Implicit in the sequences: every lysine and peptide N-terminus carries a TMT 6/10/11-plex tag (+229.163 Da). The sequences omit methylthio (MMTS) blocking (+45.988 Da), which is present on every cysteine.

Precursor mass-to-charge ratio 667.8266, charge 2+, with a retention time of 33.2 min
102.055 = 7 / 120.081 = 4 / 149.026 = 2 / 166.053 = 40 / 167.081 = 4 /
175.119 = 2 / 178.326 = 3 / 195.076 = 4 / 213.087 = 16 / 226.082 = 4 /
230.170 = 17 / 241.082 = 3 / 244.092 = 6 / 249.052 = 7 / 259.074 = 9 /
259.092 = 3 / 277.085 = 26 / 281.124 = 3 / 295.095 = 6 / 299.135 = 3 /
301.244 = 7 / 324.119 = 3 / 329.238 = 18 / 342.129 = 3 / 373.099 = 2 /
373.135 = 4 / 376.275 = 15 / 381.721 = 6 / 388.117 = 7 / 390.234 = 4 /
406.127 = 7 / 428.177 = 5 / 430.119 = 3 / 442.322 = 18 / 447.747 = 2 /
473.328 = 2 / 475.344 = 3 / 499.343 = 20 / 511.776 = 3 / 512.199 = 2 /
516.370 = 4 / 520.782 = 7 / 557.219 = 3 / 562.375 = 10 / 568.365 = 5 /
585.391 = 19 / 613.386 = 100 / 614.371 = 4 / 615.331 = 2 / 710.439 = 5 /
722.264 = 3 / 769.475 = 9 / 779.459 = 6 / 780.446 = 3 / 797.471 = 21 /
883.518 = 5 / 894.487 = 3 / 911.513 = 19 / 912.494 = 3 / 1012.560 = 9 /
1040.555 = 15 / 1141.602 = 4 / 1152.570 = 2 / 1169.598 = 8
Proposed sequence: VLGNPSNEEM[+15.9949] - firm
PTMs: oxidation on M10 | Error: -0.0 ppm | Cleavages seen: 9 of 9 | Protein match: Myosin light chain 1/3, skeletal muscle isoform (Myl1, P05977) | Location: 88-97 | Neutral mass: 1333.639 Da | Termini: one end was not made by the enzyme
Annotated peaks:
102.055	imm E
166.053	y1
226.082	int(NE-H2O)
230.170	intact tag
241.082	int(EE-H2O)
244.092	int(NE)
259.092	int(EE)
277.085	y2-H2O
281.124	int(NPS-H2O)
295.095	y2
299.135	int(NPS)
301.244	a1
329.238	b1
373.135	int(NEE)
406.127	y3-H2O
428.177	int(PSNE)
442.322	b2
499.343	b3
557.219	int(PSNEE)
585.391	a4
613.386	b4
710.439	b5
722.264	y6
769.475	a6
779.459	b6-H2O
780.446	b6-NH3
797.471	b6
883.518	a7
894.487	b7-NH3
911.513	b7
1012.560	a8
1040.555	b8
1141.602	a9
1152.570	b9-NH3
1169.598	b9

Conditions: Source organism: Mus musculus. Sample details: strain: C57BL/6J; material: quadriceps muscle; extract: TiO2 phosphopeptide enrichment (acetyl-lysine flow-through); sex: female; mixed groups: young, aged, aged + Corylin, pooled reference. Enzyme: trypsin. Instrument = Orbitrap Fusion Lumos.